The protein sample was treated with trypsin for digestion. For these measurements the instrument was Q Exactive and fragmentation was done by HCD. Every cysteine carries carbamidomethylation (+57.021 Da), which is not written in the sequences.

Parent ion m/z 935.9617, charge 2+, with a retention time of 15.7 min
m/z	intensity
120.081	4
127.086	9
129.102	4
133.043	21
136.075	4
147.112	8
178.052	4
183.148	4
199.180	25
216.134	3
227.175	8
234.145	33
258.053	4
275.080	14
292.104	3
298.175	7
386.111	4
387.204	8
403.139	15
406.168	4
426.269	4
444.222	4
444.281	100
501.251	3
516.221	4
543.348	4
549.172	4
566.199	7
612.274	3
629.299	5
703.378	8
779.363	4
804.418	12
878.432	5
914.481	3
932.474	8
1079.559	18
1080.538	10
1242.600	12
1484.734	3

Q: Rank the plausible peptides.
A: LICNQYFQTCVPISK (prob. 99%)

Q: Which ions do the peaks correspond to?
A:
120.081	imm(F)
129.102	y1-H2O+
133.043	imm(C(cam))
136.075	imm(Y)
147.112	y1+
199.180	a2+
216.134	y2-H2O+
227.175	b2+
234.145	y2+
275.080	internal CN
298.175	internal PIS
387.204	b3+
403.139	internal CNQ
406.168	internal NQY
426.269	y4-H2O+
444.281	y4+
501.251	b4+
516.221	internal ICNQ
543.348	y5+
566.199	internal CNQY
612.274	b5-NH3+
629.299	b5+
703.378	y6+
804.418	y7+
914.481	y8-H2O+
932.474	y8+
1079.559	y9+
1242.600	y10+
1484.734	y12+

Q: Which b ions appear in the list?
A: b2, b3, b4 and b5.

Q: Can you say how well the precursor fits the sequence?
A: The error is -1.5 ppm relative to the theoretical m/z of 935.9631.